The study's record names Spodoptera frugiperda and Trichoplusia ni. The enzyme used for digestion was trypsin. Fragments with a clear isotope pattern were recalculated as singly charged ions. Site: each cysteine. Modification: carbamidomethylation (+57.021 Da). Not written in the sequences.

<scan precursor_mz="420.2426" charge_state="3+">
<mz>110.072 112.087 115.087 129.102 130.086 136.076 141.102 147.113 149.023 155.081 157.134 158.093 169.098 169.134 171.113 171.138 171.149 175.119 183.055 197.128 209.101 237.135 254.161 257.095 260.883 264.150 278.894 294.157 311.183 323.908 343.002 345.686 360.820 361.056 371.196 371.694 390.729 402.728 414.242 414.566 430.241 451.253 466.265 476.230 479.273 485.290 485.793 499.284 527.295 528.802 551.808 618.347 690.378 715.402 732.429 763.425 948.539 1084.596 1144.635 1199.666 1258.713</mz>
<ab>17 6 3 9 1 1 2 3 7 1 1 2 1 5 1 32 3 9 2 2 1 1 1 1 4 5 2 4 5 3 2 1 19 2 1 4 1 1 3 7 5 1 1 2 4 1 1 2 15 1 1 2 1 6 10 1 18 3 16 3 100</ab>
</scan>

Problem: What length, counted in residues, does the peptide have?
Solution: 12 residues long.

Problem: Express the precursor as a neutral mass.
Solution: First m/z − 1.00728, then × 3: 1257.706 Da.

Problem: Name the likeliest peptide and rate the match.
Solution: PGRPAPRPPASR
Certainty: near certain

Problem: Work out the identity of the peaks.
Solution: 1258.713 [precursor] | 948.539 [y9] | 1144.635 [y11-NH3] | 527.295 [y5] | 732.429 [b7] | 175.119 [y1] | 414.566 [precursor-NH3³⁺] | 715.402 [b7-NH3] | 112.087 [immonium R-NH3] | 430.241 [y4] | 264.150 [y5²⁺] | 311.183 [b3] | 479.273 [b5] | 294.157 [b3-NH3] | 414.242 [precursor-H2O³⁺] | 1084.596 [b11] | 158.093 [y1-NH3] | 499.284 [b10²⁺] | 466.265 [y9-NH3²⁺] | 763.425 [y7-NH3] | 390.729 [y7²⁺] | 155.081 [b2]